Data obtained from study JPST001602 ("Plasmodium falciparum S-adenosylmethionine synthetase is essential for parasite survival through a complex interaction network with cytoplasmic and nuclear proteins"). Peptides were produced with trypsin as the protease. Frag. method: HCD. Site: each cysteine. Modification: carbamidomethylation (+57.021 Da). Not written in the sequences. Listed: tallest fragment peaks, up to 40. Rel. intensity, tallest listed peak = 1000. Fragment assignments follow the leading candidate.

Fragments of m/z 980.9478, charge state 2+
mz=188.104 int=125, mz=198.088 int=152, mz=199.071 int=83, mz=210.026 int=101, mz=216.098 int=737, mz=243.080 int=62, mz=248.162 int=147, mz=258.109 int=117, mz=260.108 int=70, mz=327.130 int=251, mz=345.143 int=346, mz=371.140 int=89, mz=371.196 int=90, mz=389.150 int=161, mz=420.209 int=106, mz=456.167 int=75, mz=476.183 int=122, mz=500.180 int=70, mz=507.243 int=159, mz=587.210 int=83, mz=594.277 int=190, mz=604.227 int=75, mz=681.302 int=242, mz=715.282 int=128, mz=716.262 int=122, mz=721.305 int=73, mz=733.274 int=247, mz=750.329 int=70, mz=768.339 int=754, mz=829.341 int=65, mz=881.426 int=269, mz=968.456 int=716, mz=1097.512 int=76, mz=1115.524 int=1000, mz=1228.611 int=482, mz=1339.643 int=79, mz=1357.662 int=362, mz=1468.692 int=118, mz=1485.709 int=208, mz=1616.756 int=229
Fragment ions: 188.104 (a(2)), 198.088 (b(2)-H2O), 199.071 (b(2)-NH3), 216.098 (b(2)), 248.162 (y(2)), 258.109 (int(QE)), 260.108 (int(MQ)), 327.130 (b(3)-H2O), 345.143 (b(3)), 371.140 (int(EMQ-H2O)), 371.196 (int(QEI)), 389.150 (int(EMQ)), 420.209 (y(4)), 476.183 (b(4)), 507.243 (y(5)), 587.210 (b(5)-NH3), 594.277 (y(6)), 681.302 (y(7)), 715.282 (b(6)-H2O), 716.262 (b(6)-NH3), 750.329 (y(8)-H2O), 768.339 (y(8)), 829.341 (b(7)-NH3), 881.426 (y(9)), 968.456 (y(10)), 1097.512 (y(11)-H2O), 1115.524 (y(11)), 1228.611 (y(12)), 1339.643 (y(13)-H2O), 1357.662 (y(13)), 1468.692 (y(14)-NH3), 1485.709 (y(14)), 1616.756 (y(15))
Peptide: NTEMQEIFSISSSSGDTK
Confidence in the match: 99%
Molecular formula: C80H129N21O34S | Mass error: +4.0 ppm | Intensity explained: 92% | Observed mass: 1959.881 Da | Order not shown by the fragments: N1-T2, G15-D16, T17-K18